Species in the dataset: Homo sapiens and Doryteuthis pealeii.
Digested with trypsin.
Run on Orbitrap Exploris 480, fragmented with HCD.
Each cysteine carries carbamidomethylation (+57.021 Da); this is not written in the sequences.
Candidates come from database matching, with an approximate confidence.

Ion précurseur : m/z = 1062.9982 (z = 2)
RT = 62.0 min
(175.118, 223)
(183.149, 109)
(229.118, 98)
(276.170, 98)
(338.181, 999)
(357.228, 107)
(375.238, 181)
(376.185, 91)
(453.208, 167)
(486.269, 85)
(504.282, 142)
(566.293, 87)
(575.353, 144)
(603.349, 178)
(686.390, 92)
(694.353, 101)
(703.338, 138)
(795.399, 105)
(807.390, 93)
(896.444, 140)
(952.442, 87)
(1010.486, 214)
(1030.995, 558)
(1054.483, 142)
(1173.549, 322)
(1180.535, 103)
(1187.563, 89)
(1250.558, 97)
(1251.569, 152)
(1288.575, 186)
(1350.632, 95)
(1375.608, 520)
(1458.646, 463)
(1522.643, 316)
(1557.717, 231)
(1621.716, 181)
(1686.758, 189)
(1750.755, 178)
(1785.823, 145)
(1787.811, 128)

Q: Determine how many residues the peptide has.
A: Length: 17 residues.

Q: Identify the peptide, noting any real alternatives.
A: {"KFVEVM[+15.9949]SDYNTTQIDYR": "99%"}

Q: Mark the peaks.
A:
* 175.118 = y1 +R
* 338.181 = y2 +Y
* 453.208 = y3 +D
* 566.293 = y4 +I
* 694.353 = y5 +Q
* 795.399 = y6 +T
* 896.444 = y7 +T
* 1010.486 = y8 +N
* 1173.549 = y9 +Y
* 1288.575 = y10 +D
* 1375.608 = y11 +S
* 1522.643 = y12 +M[+15.9949]
* 1621.716 = y13 +V
* 1750.755 = y14 +E
* 276.170 = b2 +KF
* 375.238 = b3 +V
* 504.282 = b4 +E
* 603.349 = b5 +V
* 952.442 = b8 +M[+15.9949]SD
* 1787.811 = b15
* 1458.646 = y12-CH4SO
* 1557.717 = y13-CH4SO
* 1686.758 = y14-CH4SO
* 1785.823 = y15-CH4SO
* 357.228 = b3-H2O
* 486.269 = b4-H2O
* 686.390 = b6-CH4SO
* 575.353 = a5
* 1030.995 = precursor-CH4SO++
* 1054.483 = precursor-NH3++
* 229.118 = internal VE
* 376.185 = internal FVE

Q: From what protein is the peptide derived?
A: Syntaxin (O46345, Doryteuthis pealeii), residues 129 to 145.